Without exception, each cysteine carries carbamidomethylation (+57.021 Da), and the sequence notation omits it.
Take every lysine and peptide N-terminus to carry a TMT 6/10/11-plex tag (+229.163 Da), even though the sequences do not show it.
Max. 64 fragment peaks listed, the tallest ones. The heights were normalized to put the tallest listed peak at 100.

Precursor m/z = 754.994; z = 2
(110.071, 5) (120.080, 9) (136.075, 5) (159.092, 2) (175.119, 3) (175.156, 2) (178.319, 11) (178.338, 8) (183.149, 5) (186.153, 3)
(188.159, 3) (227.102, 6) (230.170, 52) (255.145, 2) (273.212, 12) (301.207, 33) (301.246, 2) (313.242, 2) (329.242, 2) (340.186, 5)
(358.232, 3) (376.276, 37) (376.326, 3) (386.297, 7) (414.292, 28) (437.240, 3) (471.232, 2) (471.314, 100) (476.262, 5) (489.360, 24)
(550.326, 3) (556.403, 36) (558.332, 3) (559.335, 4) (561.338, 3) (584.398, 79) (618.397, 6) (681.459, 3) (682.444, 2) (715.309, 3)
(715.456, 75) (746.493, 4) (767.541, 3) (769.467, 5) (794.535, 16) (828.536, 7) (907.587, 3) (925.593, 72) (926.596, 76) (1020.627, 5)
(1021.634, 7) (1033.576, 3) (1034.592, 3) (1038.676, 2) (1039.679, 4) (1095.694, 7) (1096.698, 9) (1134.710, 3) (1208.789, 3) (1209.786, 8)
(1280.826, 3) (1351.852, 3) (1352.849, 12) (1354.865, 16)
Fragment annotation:
| m/z | ion |
|---|---|
| 376.276 | y1 +K |
| 489.360 | y2 +I |
| 618.397 | y3 +E |
| 715.456 | y4 +P |
| 828.536 | y5 +L |
| 925.593 | y6 +P |
| 1038.676 | y7 +I |
| 1095.694 | y8 +G |
| 1208.789 | y9 +L |
| 301.207 | b1 +A |
| 414.292 | b2 +L |
| 471.314 | b3 +G |
| 584.398 | b4 +I |
| 794.535 | b6 +PL |
| 1020.627 | b8 +PE |
| 907.587 | y6-18 |
| 273.212 | a1 |
| 386.297 | a2 |
| 556.403 | a4 |
| 227.102 | internal-PE |
| 340.186 | internal-LPE |
| 437.240 | internal-PLPE |
| 550.326 | internal-PLPEI |
| 230.170 | tag ion |
| 926.596 | y6 isotope |
| 1096.698 | y8 isotope |
Potential peptides:
  ALGIPLPEIK (0.99)
Modifications: only the fixed ones | Molecular formula: C66[13C]8H127N13[15N]2O17 | Explained intensity: 81% | Bond coverage: 9 of 9 | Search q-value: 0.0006 | Protein: Carbamoyl-phosphate synthase [ammonia], mitochondrial (CPS1, P31327) | Peptide ends: one end was not made by the enzyme | Stretches of unproven order: none

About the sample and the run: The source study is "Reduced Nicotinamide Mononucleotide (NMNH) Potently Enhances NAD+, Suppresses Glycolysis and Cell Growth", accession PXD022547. Species of origin: Homo sapiens. The sample: material: cultured cells. Digestion was done with trypsin. Tandem mass spectra were obtained on Orbitrap Fusion Lumos by means of HCD fragmentation.